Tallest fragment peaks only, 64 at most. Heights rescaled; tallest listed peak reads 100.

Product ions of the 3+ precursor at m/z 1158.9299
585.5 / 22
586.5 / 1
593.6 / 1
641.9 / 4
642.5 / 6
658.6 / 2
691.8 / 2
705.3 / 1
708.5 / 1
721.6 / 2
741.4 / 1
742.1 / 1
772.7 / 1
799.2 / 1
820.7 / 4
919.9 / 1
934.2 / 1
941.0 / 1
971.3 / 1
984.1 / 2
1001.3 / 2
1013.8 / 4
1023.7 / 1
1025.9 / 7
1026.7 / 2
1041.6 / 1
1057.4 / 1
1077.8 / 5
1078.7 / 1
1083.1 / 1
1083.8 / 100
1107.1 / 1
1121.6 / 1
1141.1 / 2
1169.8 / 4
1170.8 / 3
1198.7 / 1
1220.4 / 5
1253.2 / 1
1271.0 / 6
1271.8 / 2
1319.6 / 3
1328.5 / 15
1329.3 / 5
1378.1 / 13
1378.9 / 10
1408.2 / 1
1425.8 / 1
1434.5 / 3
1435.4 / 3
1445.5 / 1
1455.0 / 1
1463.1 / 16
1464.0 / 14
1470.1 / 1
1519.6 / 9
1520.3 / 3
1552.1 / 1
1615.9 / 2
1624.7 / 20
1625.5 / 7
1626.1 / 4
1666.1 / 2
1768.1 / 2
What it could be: {"NIPIIGIVDTNC(+57.02)DPDEIDVVIPANDDAIRAVK": "99%"}
Modifications: carbamidomethylation on C12 | Calculated mass: 3473.7712 Da | Precursor error: -1.0 ppm | Explained intensity: 38% | Protein's organism: Bacillus subtilis | Observed mass: 3473.768 Da | Termini: one end was not made by the enzyme | Stretches of unproven order: N1-I2, P3-I4, N11-D13, P14-V20, P22-A23, N24-K32
What each peak is: [(1001.3, "y(9)"), (1169.8, "y(11)"), (585.5, "y(11)++"), (641.9, "y(12)++"), (1025.9, "y(19)++"), (1220.4, "y(22)++"), (1271.0, "y(23)++"), (1328.5, "y(24)++"), (1378.1, "y(25)++"), (1434.5, "y(26)++"), (1463.1, "y(27)++"), (1519.6, "y(28)++"), (1624.7, "y(30)++"), (820.7, "b(8)"), (1170.8, "y(11) iso1")]

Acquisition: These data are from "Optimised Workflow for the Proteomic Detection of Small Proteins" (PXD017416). Taxon: Bacillus subtilis subsp. subtilis str. 168. Experimental condition: strain: 168 trp+; material: cells (intracellular proteins); extract: Lys-C digest; method: LTQ Orbitrap Elite, CID. Acquired with CID fragmentation. Fragment masses are of low resolution, good to about 0.5 m/z.